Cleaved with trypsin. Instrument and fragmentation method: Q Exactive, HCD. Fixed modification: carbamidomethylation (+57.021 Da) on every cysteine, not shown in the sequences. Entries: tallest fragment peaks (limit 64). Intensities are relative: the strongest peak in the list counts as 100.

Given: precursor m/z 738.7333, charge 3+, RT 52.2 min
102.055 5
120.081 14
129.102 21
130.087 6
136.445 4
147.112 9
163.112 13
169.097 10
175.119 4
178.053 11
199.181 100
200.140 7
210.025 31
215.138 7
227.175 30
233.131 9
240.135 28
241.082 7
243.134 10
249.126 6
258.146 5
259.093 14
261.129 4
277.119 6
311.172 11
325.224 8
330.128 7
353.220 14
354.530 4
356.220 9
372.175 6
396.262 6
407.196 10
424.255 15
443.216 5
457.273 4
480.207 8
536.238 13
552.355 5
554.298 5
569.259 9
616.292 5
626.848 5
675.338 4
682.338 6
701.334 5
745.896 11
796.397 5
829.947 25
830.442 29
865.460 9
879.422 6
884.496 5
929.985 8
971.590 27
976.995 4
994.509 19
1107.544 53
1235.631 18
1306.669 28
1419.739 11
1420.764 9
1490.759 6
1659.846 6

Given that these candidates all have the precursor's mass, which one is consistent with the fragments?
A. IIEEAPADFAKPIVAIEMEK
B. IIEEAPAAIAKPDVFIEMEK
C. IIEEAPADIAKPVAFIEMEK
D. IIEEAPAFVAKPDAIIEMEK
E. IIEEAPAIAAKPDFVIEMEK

B, peptide IIEEAPAAIAKPDVFIEMEK.

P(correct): 0.90
Peak identities: y1 147.112, y3 407.196, y4 536.238, y6 796.397, y9 1107.544, y10 1235.631, y11 1306.669, y12 1419.739, y13^2 745.896, y15^2 829.947, y16^2 865.460, y17^2 929.985, y18^2 994.509, b2 227.175, b3 356.220, y1-H2O 129.102, y1-NH3 130.087, y2-H2O 258.146, a2 199.181, int(AP) 169.097, int(AK) 200.140, int(IE-CO) 215.138, int(APA) 240.135, int(EE-H2O) 241.082, int(IE) 243.134, int(EE) 259.093, int(APAA) 311.172, int(EEA) 330.128, int(PAAI) 353.220, int(IEE) 372.175, int(PAAIA) 424.255, int(IEEA) 443.216, E immonium 102.055, F immonium 120.081, y15^2 M+1 830.442